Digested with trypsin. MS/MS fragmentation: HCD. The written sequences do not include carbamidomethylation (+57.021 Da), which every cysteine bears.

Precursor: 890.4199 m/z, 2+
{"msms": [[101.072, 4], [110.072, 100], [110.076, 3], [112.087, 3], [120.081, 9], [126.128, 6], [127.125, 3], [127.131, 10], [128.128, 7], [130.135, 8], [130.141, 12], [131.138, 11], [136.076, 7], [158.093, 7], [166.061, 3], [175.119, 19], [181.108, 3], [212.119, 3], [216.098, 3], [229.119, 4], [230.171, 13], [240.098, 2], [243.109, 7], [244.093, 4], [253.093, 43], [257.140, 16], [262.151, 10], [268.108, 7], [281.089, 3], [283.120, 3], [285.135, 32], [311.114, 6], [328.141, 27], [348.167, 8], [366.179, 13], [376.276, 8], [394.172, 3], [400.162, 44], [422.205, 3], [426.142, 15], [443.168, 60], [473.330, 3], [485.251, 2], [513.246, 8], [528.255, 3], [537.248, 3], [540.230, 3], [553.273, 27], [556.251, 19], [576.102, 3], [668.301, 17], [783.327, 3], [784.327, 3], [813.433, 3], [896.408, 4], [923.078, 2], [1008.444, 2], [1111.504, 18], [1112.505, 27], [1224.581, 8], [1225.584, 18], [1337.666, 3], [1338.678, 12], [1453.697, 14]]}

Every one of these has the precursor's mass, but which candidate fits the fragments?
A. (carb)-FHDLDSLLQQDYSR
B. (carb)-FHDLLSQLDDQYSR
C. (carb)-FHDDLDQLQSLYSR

B, i.e. (carb)-FHDLLSQLDDQYSR.

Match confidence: confident
What each peak is: imm(Q) = 101.072, imm(H) = 110.072, imm(R-17) = 112.087, imm(F) = 120.081, imm(Y) = 136.076, y1-17 = 158.093, y1 = 175.119, internal SQ = 216.098, internal DL = 229.119, internal DQ = 244.093, internal HD = 253.093, y2 = 262.151, b2 = 328.141, internal HDL = 366.179, b3 = 443.168, a4 = 528.255, y4 = 553.273, b4 = 556.251, y5 = 668.301, y6 = 783.327, y7 = 896.408, y9 = 1111.504, y10 = 1224.581, y11 = 1337.666